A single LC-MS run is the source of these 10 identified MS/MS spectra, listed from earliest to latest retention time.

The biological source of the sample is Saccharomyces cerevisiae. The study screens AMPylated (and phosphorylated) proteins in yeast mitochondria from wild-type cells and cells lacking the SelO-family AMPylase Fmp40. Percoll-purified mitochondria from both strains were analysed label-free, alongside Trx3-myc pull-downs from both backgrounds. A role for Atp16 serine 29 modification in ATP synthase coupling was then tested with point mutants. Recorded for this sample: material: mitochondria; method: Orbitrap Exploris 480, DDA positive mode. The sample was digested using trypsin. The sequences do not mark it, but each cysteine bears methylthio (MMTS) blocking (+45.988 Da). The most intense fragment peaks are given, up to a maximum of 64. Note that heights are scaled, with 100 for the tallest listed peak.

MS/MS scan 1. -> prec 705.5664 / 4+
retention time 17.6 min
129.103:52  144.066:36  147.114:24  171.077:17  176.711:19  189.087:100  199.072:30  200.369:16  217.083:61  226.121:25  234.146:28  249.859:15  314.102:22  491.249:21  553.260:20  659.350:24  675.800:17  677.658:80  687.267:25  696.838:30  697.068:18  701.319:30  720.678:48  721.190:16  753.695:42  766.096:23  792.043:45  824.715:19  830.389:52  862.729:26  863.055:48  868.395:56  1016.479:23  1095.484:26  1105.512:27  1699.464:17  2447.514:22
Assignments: y1-H2O = 129.103; y1 = 147.114; a2 = 189.087; b2-H2O = 199.072; b2 = 217.083; y2 = 234.146; b3-H2O = 314.102; y5 = 491.249; y10(2+) = 553.260; y18(3+) = 677.658; b12(2+) = 687.267; precursor-NH3(4+) = 701.319; y19(3+) = 720.678; y20(3+) = 753.695; y21(3+) = 792.043; y23(3+) = 868.395; y10 = 1105.512
Leading candidate: DTDNDVEPTRDDEIVNKDQEGEASK
Conf.: 90%
Alternatives: none found
Matched intensity: 59%

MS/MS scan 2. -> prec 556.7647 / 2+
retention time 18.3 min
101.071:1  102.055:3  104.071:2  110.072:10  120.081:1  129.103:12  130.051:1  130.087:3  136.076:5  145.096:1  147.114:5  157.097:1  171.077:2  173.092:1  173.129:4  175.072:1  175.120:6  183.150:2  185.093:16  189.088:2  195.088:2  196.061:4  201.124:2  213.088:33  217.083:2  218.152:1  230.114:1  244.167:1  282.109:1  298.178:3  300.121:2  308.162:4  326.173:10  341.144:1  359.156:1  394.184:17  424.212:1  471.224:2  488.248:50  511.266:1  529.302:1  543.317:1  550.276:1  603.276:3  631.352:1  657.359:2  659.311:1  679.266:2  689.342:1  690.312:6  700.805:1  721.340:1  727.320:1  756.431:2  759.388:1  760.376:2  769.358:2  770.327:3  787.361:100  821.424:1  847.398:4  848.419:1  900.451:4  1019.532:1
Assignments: imm(E) = 102.055; y1 = 175.120; a2 = 185.093; int(SE-CO) = 189.088; b2 = 213.088; int(SE) = 217.083; int(PSD-H2O) = 282.109; a3 = 298.178; int(PSD) = 300.121; b3-H2O = 308.162; b3 = 326.173; y7(2+) = 394.184; y4-NH3 = 471.224; y4 = 488.248; y5 = 603.276; y6 = 690.312; y7-H2O = 769.358; y7 = 787.361; y8 = 900.451
Leading candidate: DPIPSDPSER
Conf.: 99%
Alternatives: none found
Matched intensity: 73%

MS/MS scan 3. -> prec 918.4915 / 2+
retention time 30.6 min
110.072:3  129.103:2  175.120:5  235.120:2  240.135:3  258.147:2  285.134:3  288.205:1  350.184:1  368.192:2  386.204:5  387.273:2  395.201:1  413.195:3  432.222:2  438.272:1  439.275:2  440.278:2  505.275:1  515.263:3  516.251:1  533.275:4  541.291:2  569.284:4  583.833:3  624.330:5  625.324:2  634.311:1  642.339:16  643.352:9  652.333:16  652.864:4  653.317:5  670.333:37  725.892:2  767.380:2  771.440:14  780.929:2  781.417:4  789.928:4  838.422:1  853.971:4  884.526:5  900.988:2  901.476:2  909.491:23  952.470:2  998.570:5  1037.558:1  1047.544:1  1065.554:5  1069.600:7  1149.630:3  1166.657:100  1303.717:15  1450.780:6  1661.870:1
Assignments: imm(H) = 110.072; y1 = 175.120; int(HP) = 235.120; b2-H2O = 240.135; b2 = 258.147; int(FH) = 285.134; y2 = 288.205; b3-H2O = 368.192; b3 = 386.204; y3 = 387.273; int(QFH) = 413.195; a4 = 505.275; b4-H2O = 515.263; b4-NH3 = 516.251; b4 = 533.275; int(KQFH) = 541.291; y11(2+) = 583.833; a5 = 642.339; y12-H2O(2+) = 643.352; b5 = 670.333; y13(2+) = 725.892; b6 = 767.380; y7 = 771.440; y14-H2O(2+) = 780.929; y14-NH3(2+) = 781.417; y14(2+) = 789.928; b7 = 838.422; y15(2+) = 853.971; y8 = 884.526; precursor-H2O(2+) = 909.491; b8 = 952.470; y9 = 998.570; a9 = 1037.558; b9-H2O = 1047.544; b9 = 1065.554; y10 = 1069.600; y11-NH3 = 1149.630; y11 = 1166.657; y12 = 1303.717; y13 = 1450.780; b15 = 1661.870
Leading candidate: EKQFHPANLPASEVLR
Conf.: 99%
Alternatives: none found
Matched intensity: 86%

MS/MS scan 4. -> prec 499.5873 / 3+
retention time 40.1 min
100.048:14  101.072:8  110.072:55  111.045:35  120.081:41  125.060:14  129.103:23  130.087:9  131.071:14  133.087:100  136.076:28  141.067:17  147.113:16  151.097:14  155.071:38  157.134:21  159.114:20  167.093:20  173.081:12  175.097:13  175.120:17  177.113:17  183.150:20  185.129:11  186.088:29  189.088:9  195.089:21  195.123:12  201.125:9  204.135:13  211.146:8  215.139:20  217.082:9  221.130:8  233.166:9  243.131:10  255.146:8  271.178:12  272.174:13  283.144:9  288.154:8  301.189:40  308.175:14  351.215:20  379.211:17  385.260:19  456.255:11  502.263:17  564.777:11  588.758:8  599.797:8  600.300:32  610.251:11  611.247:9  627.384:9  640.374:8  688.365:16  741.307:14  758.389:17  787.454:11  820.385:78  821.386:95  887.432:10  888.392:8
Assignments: imm(H) = 110.072; y1 = 175.120; b3 = 186.088; y12(2+) = 599.797; y6 = 610.251; y8 = 820.385
Leading candidate: GGAIALGHPLGCTGAR
Conf.: 90%
Alternatives: none found
Matched intensity: 16%

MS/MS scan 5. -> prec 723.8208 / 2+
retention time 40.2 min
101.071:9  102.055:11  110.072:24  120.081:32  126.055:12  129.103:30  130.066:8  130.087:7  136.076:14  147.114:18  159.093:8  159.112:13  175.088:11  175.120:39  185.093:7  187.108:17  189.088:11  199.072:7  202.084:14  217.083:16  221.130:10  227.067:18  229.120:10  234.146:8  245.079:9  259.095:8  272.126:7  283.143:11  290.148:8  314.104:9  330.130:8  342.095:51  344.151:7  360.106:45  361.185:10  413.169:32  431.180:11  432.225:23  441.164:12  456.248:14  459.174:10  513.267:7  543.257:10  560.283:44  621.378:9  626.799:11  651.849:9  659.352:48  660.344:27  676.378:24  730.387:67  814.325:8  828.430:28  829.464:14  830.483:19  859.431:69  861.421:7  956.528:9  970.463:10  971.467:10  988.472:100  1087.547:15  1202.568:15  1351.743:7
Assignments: imm(Q) = 101.071; a1 = 102.055; y1 = 175.120; a2 = 217.083; b2-H2O = 227.067; int(VE) = 229.120; b2 = 245.079; int(EE) = 259.095; y2 = 290.148; int(DDV) = 330.130; b3-H2O = 342.095; b3 = 360.106; y3 = 361.185; a4 = 431.180; y4 = 432.225; b4-H2O = 441.164; b4 = 459.174; y5-NH3 = 543.257; y5 = 560.283; y6 = 659.352; y7 = 730.387; y8 = 859.431; y9-H2O = 970.463; y9-H2O 13C = 971.467; y9 = 988.472; y10 = 1087.547; y11 = 1202.568
Leading candidate: EDDVEEAVQAADR
Conf.: 99%
Alternatives: none found
Matched intensity: 57%

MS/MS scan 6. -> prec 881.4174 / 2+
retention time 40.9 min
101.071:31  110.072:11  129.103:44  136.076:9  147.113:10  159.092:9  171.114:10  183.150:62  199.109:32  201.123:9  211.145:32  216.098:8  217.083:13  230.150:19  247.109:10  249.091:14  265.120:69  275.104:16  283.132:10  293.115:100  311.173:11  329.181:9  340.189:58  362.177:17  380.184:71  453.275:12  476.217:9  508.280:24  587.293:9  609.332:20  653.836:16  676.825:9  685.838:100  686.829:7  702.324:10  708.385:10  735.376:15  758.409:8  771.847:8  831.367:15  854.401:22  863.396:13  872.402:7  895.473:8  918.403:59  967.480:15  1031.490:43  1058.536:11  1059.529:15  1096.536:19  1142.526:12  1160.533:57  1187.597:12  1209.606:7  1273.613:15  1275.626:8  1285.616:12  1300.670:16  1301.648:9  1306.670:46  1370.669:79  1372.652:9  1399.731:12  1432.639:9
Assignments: imm(H) = 110.072; y1-H2O = 129.103; imm(Y) = 136.076; y1 = 147.113; int(PI-CO) = 183.150; int(IS) = 201.123; int(PI) = 211.145; int(SE) = 217.083; a2 = 265.120; b2-H2O = 275.104; b2 = 293.115; int(PIE) = 340.189; int(PIEI) = 453.275; y5 = 587.293; y12-CH4SO(2+) = 653.836; y12-H2O(2+) = 676.825; y12(2+) = 685.838; y6 = 702.324; y13(2+) = 735.376; y7 = 831.367; y8-CH4SO = 854.401; y8 = 918.403; y9 = 1031.490; y10-CH4SO = 1096.536; y10-H2O = 1142.526; y10 = 1160.533; y11 = 1273.613; y12-CH4SO = 1306.670; y12 = 1370.669
Leading candidate: EYVPIEISEDM[+15.9949]VGHK
Conf.: 90%
Alternatives: none found
Matched intensity: 66%

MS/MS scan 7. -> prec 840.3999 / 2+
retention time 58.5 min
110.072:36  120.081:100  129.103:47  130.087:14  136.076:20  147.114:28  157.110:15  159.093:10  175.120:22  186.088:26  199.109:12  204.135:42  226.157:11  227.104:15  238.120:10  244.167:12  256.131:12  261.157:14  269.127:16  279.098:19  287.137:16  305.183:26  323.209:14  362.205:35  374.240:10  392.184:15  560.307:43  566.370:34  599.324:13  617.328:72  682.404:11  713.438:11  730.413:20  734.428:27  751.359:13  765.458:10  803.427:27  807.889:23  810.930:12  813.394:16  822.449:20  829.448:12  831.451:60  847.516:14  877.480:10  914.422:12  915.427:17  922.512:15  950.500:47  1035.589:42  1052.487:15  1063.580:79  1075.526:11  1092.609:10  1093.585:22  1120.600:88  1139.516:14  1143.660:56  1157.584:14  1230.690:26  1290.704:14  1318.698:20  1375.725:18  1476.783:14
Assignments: imm(H) = 110.072; imm(Y) = 136.076; y1-H2O = 157.110; y1 = 175.120; b2 = 279.098; b3 = 392.184; y6 = 682.404; y7 = 829.448; y10-CH4SO = 1093.585; y10 = 1157.584
Leading candidate: YDLMNDVM[+15.9949]SLGIHR
Conf.: 90%
Alternatives: none found
Matched intensity: 12%

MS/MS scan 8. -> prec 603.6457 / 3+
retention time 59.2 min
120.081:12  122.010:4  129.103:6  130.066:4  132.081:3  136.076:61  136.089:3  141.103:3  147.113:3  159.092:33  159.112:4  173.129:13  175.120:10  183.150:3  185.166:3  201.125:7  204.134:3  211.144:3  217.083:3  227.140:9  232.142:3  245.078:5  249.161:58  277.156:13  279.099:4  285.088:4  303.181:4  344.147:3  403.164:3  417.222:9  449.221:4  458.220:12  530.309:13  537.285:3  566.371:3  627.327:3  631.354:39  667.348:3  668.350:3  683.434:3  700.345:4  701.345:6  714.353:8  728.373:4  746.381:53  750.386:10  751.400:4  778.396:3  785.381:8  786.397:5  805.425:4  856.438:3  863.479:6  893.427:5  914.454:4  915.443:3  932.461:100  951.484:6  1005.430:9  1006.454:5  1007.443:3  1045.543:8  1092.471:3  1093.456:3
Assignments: imm(Y) = 136.076; imm(W) = 159.092; y1 = 175.120; int(DT) = 217.083; y2 = 232.142; int(YL-CO) = 249.161; int(YL) = 277.156; y3 = 303.181; int(WDT) = 403.164; y4 = 417.222; y8-NH3(2+) = 458.220; y5 = 530.309; y6 = 631.354; y7-H2O = 728.373; y7 = 746.381; y8-H2O = 914.454; y8-NH3 = 915.443; y8 = 932.461; y9 = 1045.543
Leading candidate: ETIEKYLWDTLNAGR
Conf.: 99%
Alternatives: none found
Matched intensity: 66%

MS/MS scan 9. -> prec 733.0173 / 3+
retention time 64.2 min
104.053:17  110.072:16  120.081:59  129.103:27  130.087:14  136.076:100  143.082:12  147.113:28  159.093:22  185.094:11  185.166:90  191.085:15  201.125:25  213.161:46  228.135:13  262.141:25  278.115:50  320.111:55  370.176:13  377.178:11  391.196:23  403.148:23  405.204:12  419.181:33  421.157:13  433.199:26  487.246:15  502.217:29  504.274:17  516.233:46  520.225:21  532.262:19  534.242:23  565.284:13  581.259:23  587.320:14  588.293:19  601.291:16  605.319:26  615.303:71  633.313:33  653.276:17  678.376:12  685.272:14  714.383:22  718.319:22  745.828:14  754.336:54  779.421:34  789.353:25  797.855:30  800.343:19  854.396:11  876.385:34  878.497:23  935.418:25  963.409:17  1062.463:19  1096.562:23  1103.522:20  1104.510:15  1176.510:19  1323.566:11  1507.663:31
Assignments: imm(H) = 110.072; imm(F) = 120.081; y1-H2O = 129.103; y1-NH3 = 130.087; imm(Y) = 136.076; y1 = 147.113; imm(W) = 159.093; int(SP) = 185.094; a2 = 185.166; int(LS) = 201.125; b2 = 213.161; int(NL) = 228.135; y2 = 262.141; int(YN) = 278.115; int(YNL) = 391.196; y5 = 581.259; y6 = 718.319; y13-NH3(2+) = 745.828; y13(2+) = 754.336; y7 = 789.353; y14(2+) = 797.855; y15(2+) = 854.396; y8 = 876.385; y9 = 1062.463; y10 = 1176.510; y11 = 1323.566; y13 = 1507.663
Leading candidate: LVYNLSPSFNWSAHGFDDK
Conf.: 99%
Alternatives: none found
Matched intensity: 50%

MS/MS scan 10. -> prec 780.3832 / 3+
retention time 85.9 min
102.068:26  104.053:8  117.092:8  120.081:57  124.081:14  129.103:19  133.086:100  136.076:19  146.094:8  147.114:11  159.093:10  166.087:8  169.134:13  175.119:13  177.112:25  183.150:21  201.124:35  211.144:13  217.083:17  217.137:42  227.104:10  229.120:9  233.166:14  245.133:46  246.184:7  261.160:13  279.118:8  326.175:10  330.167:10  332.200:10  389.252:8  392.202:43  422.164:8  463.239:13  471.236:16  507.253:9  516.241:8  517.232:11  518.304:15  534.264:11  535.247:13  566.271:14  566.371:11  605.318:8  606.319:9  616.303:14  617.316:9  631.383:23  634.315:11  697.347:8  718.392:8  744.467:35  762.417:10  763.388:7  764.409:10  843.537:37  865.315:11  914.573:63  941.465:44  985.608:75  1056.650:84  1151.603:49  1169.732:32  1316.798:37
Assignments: imm(F) = 120.081; imm(Y) = 136.076; y1 = 175.119; a2 = 201.124; b2 = 229.120; y7(2+) = 471.236; y4-NH3 = 566.271; y5 = 697.347; b7 = 865.315; y7 = 941.465; y9 = 1151.603
Leading candidate: DIDEYDNPLLPLPFNFNFR
Conf.: 90%
Alternatives: none found
Matched intensity: 20%